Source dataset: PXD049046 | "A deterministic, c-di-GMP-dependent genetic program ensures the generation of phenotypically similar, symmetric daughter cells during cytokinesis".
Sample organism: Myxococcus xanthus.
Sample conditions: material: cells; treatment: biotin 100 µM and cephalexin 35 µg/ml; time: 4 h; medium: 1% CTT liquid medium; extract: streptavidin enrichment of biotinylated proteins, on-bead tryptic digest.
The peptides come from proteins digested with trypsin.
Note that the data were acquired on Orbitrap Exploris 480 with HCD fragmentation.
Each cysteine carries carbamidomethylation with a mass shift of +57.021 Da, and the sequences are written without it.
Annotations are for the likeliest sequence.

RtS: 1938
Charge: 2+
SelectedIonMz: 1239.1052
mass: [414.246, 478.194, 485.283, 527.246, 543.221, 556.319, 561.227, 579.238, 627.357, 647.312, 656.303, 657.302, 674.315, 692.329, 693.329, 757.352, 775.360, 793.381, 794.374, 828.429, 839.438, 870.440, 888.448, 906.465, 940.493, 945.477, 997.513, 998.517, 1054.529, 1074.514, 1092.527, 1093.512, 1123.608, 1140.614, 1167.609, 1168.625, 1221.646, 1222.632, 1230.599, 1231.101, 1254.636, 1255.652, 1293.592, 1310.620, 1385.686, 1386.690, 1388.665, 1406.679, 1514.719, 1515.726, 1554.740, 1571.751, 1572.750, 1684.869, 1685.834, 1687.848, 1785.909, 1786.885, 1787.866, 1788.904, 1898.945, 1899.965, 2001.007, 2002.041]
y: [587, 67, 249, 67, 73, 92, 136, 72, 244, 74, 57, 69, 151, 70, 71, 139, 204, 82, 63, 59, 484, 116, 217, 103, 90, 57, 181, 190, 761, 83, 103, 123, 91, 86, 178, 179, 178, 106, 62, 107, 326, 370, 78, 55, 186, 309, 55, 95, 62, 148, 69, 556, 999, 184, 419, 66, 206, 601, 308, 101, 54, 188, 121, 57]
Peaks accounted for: y4 414.25 | b5 478.19 | y5 485.28 | y6 556.32 | b6-H2O 561.23 | b6 579.24 | y7 627.36 | b7-H2O 674.32 | b7 692.33 | b8-H2O 775.36 | b8 793.38 | y9 839.44 | b9-H2O 888.45 | b9 906.47 | y10 940.49 | b10-H2O 945.48 | y11 997.51 | y11 isotope 998.52 | y12 1054.53 | b11-H2O 1074.51 | b11 1092.53 | y13 1167.61 | prec-NH3++ 1230.60 | prec-NH3++ isotope 1231.10 | y14 1254.64 | y15 1385.69 | y15 isotope 1386.69 | y16 1514.72 | y17-NH3 1554.74 | y17 1571.75 | y17 isotope 1572.75 | y19 1785.91 | y20 1898.95
Top hit: SGEGFTLTLGEMSIGGTPDAAAPAAR
Conf.: 0.99
Elemental formula: C105H169N29O38S | Calculated monoisotopic mass: 2476.1904 Da | Matched intensity: 63% | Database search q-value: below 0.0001